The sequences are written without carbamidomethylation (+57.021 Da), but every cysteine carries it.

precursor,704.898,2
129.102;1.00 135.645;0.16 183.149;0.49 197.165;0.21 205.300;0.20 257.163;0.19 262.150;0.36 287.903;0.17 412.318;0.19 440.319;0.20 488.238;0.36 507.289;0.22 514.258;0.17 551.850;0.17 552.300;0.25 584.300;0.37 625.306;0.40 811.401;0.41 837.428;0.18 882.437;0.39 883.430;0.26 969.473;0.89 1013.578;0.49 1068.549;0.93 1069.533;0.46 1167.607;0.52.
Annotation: 262.150 = y2 +SR, 488.238 = y4 +PE, 625.306 = y5 +H, 811.401 = y7 +SV, 882.437 = y8 +A, 969.473 = y9 +S, 1068.549 = y10 +V, 1167.607 = y11 +V, 584.300 = y11++, 440.319 = b4
Candidate peptides:
* KIVVSASVHPESR, probability 99%
Mods: none
Elemental formula: C61H105N19O19
Calculated monoisotopic mass: 1407.7834 Da
Intensity explained: 50%
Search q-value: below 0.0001
Protein's organism: Bacillus atrophaeus
Order not fixed by the main ion series: K1-I2, S7-V8, P10-E11, S12-R13

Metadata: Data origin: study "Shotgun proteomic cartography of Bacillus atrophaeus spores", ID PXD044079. Species of origin: Bacillus atrophaeus ATCC 9372. The sample: strain: ATCC 9372; material: spores; extract: SDS-PAGE single band, trypsin digest. Proteolysis: trypsin. Measurements were performed with Q Exactive HF as the instrument.